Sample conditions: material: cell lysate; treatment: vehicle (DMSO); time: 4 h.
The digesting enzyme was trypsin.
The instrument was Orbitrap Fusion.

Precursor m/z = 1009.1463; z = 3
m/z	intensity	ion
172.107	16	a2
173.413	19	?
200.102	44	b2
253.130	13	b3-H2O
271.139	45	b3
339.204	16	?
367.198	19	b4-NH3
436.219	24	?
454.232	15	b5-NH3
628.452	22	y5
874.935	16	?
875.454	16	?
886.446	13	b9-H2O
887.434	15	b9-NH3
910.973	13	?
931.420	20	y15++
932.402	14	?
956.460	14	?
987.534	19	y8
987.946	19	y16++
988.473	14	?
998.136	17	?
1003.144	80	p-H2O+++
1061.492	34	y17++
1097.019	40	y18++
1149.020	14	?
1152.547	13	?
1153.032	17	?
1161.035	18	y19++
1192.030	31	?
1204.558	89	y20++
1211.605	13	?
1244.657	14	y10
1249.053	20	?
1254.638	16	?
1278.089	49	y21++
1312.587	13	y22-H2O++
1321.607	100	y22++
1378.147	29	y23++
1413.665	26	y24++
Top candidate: QAALSFSQAFIDEEEDEQEDDIRIVK
Estimated probability: 0.99
PTMs: none | Chemical formula: C130H201N33O50 | Theoretical neutral mass: 3024.4200 Da | Share of listed intensity explained: 73% | Bond coverage: 13 of 25 | Protein match: Ribosome hibernation promoting factor (raiA, C0CVD1) | Protein positions: 97-122 | Protein's organism: [Clostridium] asparagiforme | Stretches of unproven order: Q1-A2, D12-D16, E17-Q18, E19-D21, I22-K26